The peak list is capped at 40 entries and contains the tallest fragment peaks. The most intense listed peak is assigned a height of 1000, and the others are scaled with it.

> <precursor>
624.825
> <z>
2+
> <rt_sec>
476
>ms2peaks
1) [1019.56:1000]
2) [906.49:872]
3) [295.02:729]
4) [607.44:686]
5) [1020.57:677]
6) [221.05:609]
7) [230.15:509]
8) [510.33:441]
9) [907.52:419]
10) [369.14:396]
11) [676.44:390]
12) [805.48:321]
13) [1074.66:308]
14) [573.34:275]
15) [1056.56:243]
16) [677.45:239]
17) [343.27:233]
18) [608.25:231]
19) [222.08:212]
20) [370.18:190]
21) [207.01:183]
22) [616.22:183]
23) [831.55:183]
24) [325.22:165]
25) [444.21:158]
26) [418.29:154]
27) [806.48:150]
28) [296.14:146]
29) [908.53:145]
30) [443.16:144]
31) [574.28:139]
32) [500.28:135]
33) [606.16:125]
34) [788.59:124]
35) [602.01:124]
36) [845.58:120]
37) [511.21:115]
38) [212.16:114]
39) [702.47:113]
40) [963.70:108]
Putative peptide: TKLTEEEKN[+0.9840]R, almost certain, 99%
Modifications: deamidation on N9 | Chemical formula: C51H89N15O21 | Calculated monoisotopic mass: 1247.6357 Da | Protein: Alpha-S2-casein (CSN1S2, P02663) | Residues: 166-175 | Neutral mass: 1247.635 Da | Order not shown by the fragments: T1-K2, K8-N9
Fragment assignments:
- y3+, 418.29
- y5+, 676.44
- y6+, 805.48
- y7+, 906.49
- y8+, 1019.56
- y8++, 510.33
- b2+, 230.15
- b3+, 343.27
- b4+, 444.21
- b5+, 573.34
- b6+, 702.47
- b7+, 831.55
- b9+, 1074.66
- b2-H2O+, 212.16
- b3-H2O+, 325.22
- b9-H2O+, 1056.56
- precursor-H2O++, 616.22
- b5+ M+1, 574.28
- y6+ M+1, 806.48
- y7+ M+1, 907.52
- y8+ M+1, 1020.57

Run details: Derived from Rattus norvegicus. Experimental condition: strain: CHO; material: cells; genotype: stable expression of RNG140-GFP; treatment: anti-GFP immunoprecipitation; extract: immunoprecipitate, in-gel trypsin digest. Proteolysis: trypsin. Mass spectrometer used: LTQ Orbitrap Elite. Fragments were measured at unit resolution, so match them within 0.5 m/z.